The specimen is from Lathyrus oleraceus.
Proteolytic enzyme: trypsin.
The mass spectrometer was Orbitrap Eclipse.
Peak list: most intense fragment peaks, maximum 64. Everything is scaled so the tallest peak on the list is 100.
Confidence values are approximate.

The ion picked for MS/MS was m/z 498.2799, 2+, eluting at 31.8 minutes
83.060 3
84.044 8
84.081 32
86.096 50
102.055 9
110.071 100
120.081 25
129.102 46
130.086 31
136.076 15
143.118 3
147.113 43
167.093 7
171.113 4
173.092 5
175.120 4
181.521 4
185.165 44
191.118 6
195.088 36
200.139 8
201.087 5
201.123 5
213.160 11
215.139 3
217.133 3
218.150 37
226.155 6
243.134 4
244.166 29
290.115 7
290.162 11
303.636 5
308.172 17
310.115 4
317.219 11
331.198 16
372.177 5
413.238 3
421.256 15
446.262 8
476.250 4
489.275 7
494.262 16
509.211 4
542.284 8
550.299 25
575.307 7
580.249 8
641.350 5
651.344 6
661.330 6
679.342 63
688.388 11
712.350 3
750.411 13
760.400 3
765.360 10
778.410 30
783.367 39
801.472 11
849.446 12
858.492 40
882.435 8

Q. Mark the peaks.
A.
147.113 → y1
218.150 → y2
317.219 → y3
446.262 → y4
575.307 → y5
688.388 → y6
801.472 → y7
858.492 → y8
195.088 → b2
308.172 → b3
421.256 → b4
550.299 → b5
679.342 → b6
778.410 → b7
849.446 → b8
129.102 → y1-18
130.086 → y1-17
200.139 → y2-18
201.123 → y2-17
290.162 → b3-18
661.330 → b6-18
760.400 → b7-18
167.093 → a2
651.344 → a6
750.411 → a7
489.275 → precursor-18(2+)
143.118 → int. GL-28
171.113 → int. GL
215.139 → int. LE-28
243.134 → int. LE
372.177 → int. LEE
413.238 → int. GLLE
84.044 → immonium E-18
84.081 → immonium K-17
86.096 → immonium L/I
102.055 → immonium E
110.071 → immonium H

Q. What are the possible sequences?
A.
1. HGLLEEVAK [99%]

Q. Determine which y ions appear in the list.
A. y1, y2, y3, y4, y5, y6, y7 and y8.

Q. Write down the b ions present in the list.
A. b2, b3, b4, b5, b6, b7 and b8.

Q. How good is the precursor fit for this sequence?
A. With a calculated m/z of 498.2796, the error comes to +0.5 ppm.